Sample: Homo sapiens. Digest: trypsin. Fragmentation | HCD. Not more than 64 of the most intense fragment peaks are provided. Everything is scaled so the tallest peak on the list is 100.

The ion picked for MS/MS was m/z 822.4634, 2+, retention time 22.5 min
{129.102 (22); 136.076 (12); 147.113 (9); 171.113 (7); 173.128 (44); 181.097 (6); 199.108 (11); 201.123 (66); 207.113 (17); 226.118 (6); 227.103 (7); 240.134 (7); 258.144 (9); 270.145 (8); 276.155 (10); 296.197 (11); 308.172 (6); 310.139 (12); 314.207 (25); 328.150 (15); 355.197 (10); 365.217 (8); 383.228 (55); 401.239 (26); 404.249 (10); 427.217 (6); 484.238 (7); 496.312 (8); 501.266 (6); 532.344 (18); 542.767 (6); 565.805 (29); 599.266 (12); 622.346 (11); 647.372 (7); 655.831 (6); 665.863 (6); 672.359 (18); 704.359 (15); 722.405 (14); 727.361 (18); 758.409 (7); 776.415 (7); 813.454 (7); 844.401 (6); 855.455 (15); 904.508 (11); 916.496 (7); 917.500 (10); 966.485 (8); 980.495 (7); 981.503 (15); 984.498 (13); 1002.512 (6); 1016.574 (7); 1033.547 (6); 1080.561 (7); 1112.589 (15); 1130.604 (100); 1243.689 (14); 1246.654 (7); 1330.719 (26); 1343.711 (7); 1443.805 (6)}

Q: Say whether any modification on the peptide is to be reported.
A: No.

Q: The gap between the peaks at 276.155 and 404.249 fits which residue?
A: Delta = 128.094; match: lysine (K) (residue mass 128.095).

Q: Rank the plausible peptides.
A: SLLSLPEKEDKKEK, probability 0.99

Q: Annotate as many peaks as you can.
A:
* 129.102 = y1-H2O
* 147.113 = y1
* 173.128 = a2
* 199.108 = int. PE-CO
* 201.123 = b2
* 227.103 = int. PE
* 258.144 = y2-H2O
* 276.155 = y2
* 296.197 = b3-H2O
* 314.207 = b3
* 355.197 = int. PEK
* 383.228 = b4-H2O
* 401.239 = b4
* 404.249 = y3
* 427.217 = int. SLPE
* 484.238 = int. PEKE
* 496.312 = b5-H2O
* 501.266 = int. KEDK
* 532.344 = y4
* 565.805 = y9++
* 599.266 = int. PEKED
* 622.346 = y10++
* 647.372 = y5
* 665.863 = y11++
* 722.405 = y12++
* 727.361 = int. PEKEDK
* 758.409 = y6-H2O
* 776.415 = y6
* 813.454 = precursor-H2O++
* 904.508 = y7
* 1033.547 = y8
* 1112.589 = b10
* 1130.604 = y9
* 1243.689 = y10
* 1330.719 = y11
* 1443.805 = y12

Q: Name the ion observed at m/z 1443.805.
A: What appears at m/z 1443.805 is y12, namely the last 12 residues (LSLPEKEDKKEK), charge 1+.

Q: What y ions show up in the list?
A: y1, y2, y3, y4, y5, y6, y7, y8, y9, y10, y11 and y12.

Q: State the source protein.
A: Cell division cycle and apoptosis regulator protein 1 (CCAR1, Q8IX12), residues 789 to 802.

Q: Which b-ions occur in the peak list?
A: b2, b3, b4 and b10.